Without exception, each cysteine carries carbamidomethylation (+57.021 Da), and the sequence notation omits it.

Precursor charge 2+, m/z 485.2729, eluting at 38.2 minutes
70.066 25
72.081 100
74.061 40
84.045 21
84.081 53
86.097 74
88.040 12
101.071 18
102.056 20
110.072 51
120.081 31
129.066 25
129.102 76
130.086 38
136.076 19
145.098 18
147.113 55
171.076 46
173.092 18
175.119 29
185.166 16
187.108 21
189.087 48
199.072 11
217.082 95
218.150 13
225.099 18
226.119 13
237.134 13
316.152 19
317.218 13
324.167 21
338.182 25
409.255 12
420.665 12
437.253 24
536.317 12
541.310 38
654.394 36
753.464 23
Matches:
1) TDVLSHVAK [near certain]
Modifications: none
Formula: C42H72N12O14
Species: Caenorhabditis elegans
Neutral mass: 968.531 Da
Stretches of unproven order: T1-D2, S5-H6
Annotated peaks: imm. V (72.081), a_1 (74.061), imm. K-NH3 (84.081), imm. L/I (86.097), imm. D (88.040), imm. H (110.072), y_1-H2O (129.102), y_1-NH3 (130.086), y_1 (147.113), a_2 (189.087), b_2-H2O (199.072), b_2 (217.082), y_2 (218.150), int. SH (225.099), int. HV (237.134), b_3 (316.152), y_3 (317.218), int. SHV (324.167), int. LSH (338.182), y_4-NH3 (437.253), y_5 (541.310), y_6 (654.394), y_7 (753.464)

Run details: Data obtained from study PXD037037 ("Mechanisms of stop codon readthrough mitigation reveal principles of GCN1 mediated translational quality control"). Species listed for the study: Caenorhabditis elegans and Homo sapiens. Protease for the digest: trypsin. Instrument: Q Exactive HF; fragmentation: HCD.